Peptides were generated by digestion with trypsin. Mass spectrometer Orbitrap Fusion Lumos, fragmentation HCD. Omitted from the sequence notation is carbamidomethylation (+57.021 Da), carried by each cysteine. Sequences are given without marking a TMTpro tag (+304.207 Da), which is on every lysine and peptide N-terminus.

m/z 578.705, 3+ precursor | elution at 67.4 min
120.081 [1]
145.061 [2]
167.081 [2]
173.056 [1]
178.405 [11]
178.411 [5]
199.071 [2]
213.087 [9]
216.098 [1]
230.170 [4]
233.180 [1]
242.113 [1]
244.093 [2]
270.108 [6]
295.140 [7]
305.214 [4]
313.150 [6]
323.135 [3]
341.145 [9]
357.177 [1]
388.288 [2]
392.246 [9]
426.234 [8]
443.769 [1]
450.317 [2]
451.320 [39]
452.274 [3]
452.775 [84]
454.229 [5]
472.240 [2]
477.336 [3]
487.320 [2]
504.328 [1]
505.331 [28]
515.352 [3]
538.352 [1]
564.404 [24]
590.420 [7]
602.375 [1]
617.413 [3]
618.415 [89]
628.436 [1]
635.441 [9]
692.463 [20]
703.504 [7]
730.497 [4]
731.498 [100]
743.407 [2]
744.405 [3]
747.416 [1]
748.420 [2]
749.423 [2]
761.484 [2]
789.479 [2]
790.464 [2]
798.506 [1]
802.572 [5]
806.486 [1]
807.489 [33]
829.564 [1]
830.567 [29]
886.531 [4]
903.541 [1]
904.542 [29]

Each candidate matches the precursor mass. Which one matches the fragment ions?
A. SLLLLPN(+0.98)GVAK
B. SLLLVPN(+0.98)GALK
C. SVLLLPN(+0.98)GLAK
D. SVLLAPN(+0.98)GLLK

(B)
Tally of matched b and y ions: 5 for A, 12 for B, 8 for C and 3 for D.

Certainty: high, 99%
Fragment matches: {"b4": 731.498, "b3": 618.415, "y6++": 452.775, "y1": 451.320, "y5": 807.489, "b5": 830.567, "y6": 904.542, "b2": 505.331, "y2": 564.404, "y4": 692.463, "y3": 635.441, "b1": 392.246, "internal PN(+0.98)GA": 341.145, "internal PN(+0.98)": 213.087, "a4": 703.504, "a3": 590.420, "internal PN(+0.98)G": 270.108, "a5": 802.572, "internal PN(+0.98)GAL": 454.229, "intact tag": 305.214, "a2": 477.336, "internal N(+0.98)GA": 244.093, "y5-NH3": 790.464, "b2-H2O": 487.320, "internal N(+0.98)G-CO": 145.061, "internal N(+0.98)G": 173.056, "internal N(+0.98)GAL": 357.177}